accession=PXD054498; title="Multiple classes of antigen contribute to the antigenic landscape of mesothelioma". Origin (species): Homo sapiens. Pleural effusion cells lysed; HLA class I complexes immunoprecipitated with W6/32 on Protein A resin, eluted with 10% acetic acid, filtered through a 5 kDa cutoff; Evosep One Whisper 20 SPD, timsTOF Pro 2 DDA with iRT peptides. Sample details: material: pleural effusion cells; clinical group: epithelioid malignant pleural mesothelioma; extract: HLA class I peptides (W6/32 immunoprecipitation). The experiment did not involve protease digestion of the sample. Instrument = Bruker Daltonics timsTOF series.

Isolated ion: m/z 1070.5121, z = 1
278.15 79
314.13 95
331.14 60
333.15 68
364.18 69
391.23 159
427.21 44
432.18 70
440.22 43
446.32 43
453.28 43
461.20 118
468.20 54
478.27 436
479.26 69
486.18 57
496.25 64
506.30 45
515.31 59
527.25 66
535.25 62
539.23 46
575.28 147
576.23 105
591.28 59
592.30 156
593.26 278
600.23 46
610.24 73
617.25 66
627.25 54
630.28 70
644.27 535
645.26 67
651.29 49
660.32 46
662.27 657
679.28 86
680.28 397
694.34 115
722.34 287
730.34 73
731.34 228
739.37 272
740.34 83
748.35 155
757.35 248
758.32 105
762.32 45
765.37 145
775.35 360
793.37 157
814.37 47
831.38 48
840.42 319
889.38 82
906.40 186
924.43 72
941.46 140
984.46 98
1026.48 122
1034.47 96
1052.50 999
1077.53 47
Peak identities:
* 278.15 = y2
* 391.23 = y3
* 478.27 = y4
* 592.30 = y5
* 739.37 = y6
* 840.42 = y7
* 941.46 = y8
* 593.26 = b5
* 680.28 = b6
* 793.37 = b7
* 924.43 = b8
* 575.28 = y5-NH3
* 722.34 = y6-NH3
* 461.20 = b4-H2O
* 576.23 = b5-NH3
* 662.27 = b6-H2O
* 775.35 = b7-H2O
* 906.40 = b8-H2O
* 765.37 = a7
* 1052.50 = parent-H2O
Peptide matches:
* ETTFNSIMK | almost certain
Modified residues: none
Elemental formula: C46H75N11O16S
Calculated monoisotopic mass: 1069.5114 Da
Precursor mass error: -6.1 ppm
Backbone bonds with an ion: 8 of 8
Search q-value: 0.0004
Order taken from the database: none